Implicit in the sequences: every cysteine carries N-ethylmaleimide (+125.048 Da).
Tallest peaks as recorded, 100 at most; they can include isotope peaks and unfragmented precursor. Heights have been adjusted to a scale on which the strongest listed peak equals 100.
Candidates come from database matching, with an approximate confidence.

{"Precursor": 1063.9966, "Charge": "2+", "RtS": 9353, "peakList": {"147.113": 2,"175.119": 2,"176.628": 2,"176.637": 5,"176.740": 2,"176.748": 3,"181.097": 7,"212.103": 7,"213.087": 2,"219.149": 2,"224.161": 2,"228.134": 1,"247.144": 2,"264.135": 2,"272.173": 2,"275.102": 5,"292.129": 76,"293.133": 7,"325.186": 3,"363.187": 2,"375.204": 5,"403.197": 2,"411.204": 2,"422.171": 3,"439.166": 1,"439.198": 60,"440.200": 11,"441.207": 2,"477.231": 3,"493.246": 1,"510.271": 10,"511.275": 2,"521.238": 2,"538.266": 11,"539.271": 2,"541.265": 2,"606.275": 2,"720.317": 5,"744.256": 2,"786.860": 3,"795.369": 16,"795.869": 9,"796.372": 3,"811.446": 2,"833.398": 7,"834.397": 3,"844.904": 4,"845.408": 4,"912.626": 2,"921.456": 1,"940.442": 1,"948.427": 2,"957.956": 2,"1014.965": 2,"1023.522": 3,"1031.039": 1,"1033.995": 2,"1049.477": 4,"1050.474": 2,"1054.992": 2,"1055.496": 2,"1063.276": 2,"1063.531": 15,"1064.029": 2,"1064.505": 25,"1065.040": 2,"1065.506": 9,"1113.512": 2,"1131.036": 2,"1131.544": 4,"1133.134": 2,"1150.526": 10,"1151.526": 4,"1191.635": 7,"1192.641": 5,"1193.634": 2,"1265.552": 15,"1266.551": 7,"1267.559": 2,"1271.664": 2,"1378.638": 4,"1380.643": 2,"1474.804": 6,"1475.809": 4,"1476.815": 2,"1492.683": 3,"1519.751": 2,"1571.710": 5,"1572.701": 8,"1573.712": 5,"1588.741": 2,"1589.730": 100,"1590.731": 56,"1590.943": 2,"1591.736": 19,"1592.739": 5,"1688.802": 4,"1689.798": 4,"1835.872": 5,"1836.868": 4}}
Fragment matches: y1 (147.11) | y3 (363.19) | y4 (477.23) | y5 (606.28) | y6 (720.32) | y7 (833.40) | y8 (948.43) | y9 (1049.48) | y10 (1150.53) | y11 (1265.55) | y12 (1378.64) | y13 (1492.68) | y14 (1589.73) | y14^2 (795.37) | y15 (1688.80) | y15^2 (844.90) | y16 (1835.87) | b2 (292.13) | b3 (439.20) | b4 (538.27) | y14-18 (1571.71) | y14-17 (1572.70) | y14-17^2 (786.86) | b2-17 (275.10) | b3-17 (422.17) | b4-17 (521.24) | a2 (264.14) | a3 (411.20) | a4 (510.27) | prec-18^2 (1054.99) | PN internal (212.10) | FV-28 internal (219.15) | NI internal (228.13) | FV internal (247.14) | PNI internal (325.19) | QFV internal (375.20) | PNIN[+0.9840]T internal (541.27) | b2 iso1 (293.13) | b3 iso1 (440.20) | b3 iso2 (441.21) | a4 iso1 (511.28) | b4 iso1 (539.27) | y14^2 iso1 (795.87) | y14^2 iso2 (796.37) | y7 iso1 (834.40) | y15^2 iso1 (845.41) | y9 iso1 (1050.47) | prec-18^2 iso1 (1055.50) | y10 iso1 (1151.53) | y11 iso1 (1266.55) | y11 iso2 (1267.56) | y14-17 iso1 (1573.71) | y14 iso1 (1590.73) | y14 iso2 (1591.74) | y14 iso3 (1592.74) | y15 iso1 (1689.80) | y16 iso1 (1836.87)
Peptide call: YQFVPNIN[+0.9840]TTDLNENSEK (confidence 0.99)
Modified residues: deamidation on N8; Elemental formula: C92H139N23O35; Calculated monoisotopic mass: 2125.9804 Da; Mass error: -0.8 ppm; Backbone bonds with an ion: 15 of 17; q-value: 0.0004; Precursor neutral mass: 2125.979 Da; Order not shown by the fragments: Y1-Q2, S16-E17

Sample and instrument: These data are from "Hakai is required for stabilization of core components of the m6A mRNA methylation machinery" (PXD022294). Source organism: Drosophila melanogaster. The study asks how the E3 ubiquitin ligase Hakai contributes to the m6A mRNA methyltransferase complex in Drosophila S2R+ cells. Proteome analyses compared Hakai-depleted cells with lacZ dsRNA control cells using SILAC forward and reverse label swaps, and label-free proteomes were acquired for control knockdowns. Sample conditions: strain: S2R+; material: cells; genotype: control knockdown (lacZ dsRNA). Proteins were digested with trypsin. Spectra were recorded on Q Exactive Plus using HCD fragmentation.